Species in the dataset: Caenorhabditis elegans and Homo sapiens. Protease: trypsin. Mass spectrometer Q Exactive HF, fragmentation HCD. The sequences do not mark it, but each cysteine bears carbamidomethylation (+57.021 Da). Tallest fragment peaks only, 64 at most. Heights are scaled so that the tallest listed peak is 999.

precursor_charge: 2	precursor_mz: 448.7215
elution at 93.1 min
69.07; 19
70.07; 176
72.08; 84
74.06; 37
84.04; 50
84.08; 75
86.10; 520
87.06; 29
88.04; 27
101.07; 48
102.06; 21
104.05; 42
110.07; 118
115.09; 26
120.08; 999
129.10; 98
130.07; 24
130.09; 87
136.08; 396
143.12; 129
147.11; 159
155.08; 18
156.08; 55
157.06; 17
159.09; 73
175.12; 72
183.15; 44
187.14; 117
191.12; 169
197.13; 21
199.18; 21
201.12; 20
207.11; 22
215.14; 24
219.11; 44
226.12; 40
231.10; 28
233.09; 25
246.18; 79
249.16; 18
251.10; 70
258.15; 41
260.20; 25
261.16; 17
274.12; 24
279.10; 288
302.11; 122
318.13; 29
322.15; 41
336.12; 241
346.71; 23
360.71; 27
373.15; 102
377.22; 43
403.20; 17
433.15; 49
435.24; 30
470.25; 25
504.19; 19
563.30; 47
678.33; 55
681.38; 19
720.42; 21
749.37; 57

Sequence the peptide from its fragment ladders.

The neutral mass calculated from the precursor m/z 448.7215 and charge 2+ is 895.428 Da.

With water plus a proton (19.018) as the starting point, the y ladder from the C-terminus reads:
y1 147.11: +128.09 = K
y2 246.18: +99.07 = V
y3 377.22: +131.04 = M
y4 563.30: +186.08 = W
y5 678.33: +115.03 = D
y6 749.37: +71.04 = A
What is left from the last y ion to MH+: 147.07 = F

Answer: the peptide is FADWMVK, with calculated mass 895.426 Da.

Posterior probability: 99%
Fragment annotation:
m/z 147.11: y1 +K
m/z 246.18: y2 +V
m/z 377.22: y3 +M
m/z 563.30: y4 +W
m/z 678.33: y5 +D
m/z 749.37: y6 +A
m/z 219.11: b2 +FA
m/z 129.10: y1-H2O
m/z 130.09: y1-NH3
m/z 191.12: a2
m/z 373.15: int ADW
m/z 433.15: int DWM
m/z 504.19: int ADWM
m/z 72.08: V immonium
m/z 84.08: K-NH3 immonium
m/z 88.04: D immonium
m/z 104.05: M immonium
m/z 120.08: F immonium
m/z 159.09: W immonium